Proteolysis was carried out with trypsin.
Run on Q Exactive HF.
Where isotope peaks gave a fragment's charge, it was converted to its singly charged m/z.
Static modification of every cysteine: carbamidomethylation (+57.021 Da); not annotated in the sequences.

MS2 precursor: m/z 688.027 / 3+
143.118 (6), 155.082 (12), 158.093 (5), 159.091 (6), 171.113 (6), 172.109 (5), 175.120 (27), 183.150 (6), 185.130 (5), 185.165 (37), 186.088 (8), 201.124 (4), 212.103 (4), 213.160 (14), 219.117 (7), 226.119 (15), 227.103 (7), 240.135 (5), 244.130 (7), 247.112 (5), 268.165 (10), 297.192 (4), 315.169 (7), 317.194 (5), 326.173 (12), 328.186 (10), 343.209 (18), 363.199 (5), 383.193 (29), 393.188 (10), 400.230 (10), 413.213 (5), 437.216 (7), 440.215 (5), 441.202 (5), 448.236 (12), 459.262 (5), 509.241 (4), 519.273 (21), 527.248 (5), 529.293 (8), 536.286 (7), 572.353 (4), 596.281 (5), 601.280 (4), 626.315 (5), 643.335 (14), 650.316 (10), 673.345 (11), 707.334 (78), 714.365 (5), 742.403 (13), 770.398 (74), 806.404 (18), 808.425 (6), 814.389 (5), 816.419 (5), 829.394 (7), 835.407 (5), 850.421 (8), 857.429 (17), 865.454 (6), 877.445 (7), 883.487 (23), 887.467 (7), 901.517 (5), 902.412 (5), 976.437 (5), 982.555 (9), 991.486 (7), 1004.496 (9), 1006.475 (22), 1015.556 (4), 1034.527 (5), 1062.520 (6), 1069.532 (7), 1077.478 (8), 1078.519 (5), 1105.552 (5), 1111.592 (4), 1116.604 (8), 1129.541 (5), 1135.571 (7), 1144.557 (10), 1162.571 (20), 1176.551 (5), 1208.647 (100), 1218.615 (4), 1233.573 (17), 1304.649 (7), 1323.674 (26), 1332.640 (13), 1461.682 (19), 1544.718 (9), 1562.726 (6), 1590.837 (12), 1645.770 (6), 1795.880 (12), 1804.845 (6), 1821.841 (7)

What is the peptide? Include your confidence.
IVDSGPGIDPEVLPHVFDR
ID confidence: near certain, 99%

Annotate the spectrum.
175.120 is y1 | 437.216 is y3 | 536.286 is y4 | 673.345 is y5 | 770.398 is y6 | 883.487 is y7 | 982.555 is y8 | 1111.592 is y9 | 1208.647 is y10 | 1323.674 is y11 | 1590.837 is y14 | 213.160 is b2 | 328.186 is b3 | 626.315 is b7 | 158.093 is y1-NH3 | 1062.520 is b11-H2O | 185.165 is a2 | 212.103 is internal GPG | 268.165 is internal PGI | 326.173 is internal IDP | 383.193 is internal PGID | 441.202 is internal DPEV | 596.281 is internal PHVFD

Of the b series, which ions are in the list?
b2, b3 and b7.

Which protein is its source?
Sensor-like histidine kinase SenX3 (mtrB1, A0ABY3YUU5), residues 422 to 440.

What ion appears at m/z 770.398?
The signal at m/z 770.398 is annotated y6: the last 6 residues (PHVFDR), charge 1+.

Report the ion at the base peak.
That's y10 at m/z 1208.647, in other words the last 10 residues (PEVLPHVFDR), charge 1+.